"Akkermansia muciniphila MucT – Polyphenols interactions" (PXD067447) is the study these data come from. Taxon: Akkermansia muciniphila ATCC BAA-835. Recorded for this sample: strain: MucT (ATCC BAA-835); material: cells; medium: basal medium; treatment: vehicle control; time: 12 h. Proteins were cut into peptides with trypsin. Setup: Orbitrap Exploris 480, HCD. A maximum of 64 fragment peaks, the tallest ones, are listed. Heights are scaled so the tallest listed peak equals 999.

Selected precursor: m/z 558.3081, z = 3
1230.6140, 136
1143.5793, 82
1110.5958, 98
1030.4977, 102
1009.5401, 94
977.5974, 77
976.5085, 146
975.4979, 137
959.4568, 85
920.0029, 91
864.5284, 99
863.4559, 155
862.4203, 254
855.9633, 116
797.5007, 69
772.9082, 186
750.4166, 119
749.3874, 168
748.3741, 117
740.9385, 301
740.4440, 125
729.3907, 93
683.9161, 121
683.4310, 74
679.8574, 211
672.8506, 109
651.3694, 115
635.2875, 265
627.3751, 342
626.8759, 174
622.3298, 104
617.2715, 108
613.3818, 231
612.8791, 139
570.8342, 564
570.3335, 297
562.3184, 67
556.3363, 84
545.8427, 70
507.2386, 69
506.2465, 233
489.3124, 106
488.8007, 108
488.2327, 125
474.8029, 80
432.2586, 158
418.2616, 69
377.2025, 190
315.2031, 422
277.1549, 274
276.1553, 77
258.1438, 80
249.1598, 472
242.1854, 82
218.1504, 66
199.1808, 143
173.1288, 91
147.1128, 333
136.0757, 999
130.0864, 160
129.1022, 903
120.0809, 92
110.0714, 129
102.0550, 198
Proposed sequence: KSIAYTFLYRDPAK (secure, 99%)
PTMs: none
Molecular formula: C79H121N19O21
Calculated mass: 1671.8984 Da
Matched intensity: 34%
Cleavages seen: 9 of 13
Precursor neutral mass: 1671.902 Da
Order taken from the database: A4-Y5, F7-L8, Y9-D11
Peak assignments: 120.0809: imm(F) | 129.1022: y1-H2O | 130.0864: y1-NH3 | 136.0757: imm(Y) | 147.1128: y1 | 218.1504: y2 | 315.2031: y3 | 672.8506: y11(2+) | 679.8574: b11(2+) | 729.3907: y12(2+) | 749.3874: y6 | 772.9082: y13(2+) | 1009.5401: y8 | 1110.5958: y9
Further peaks fit a co-eluting peptide: YLLKDKAGIHIINLEETEK, 4+, precursor 557.56. Ions: 276.1553: y2 | 277.1549: b2 | 377.2025: y3 | 506.2465: y4 | 635.2875: y5 | 748.3741: y6 | 862.4203: y7 | 975.4979: y8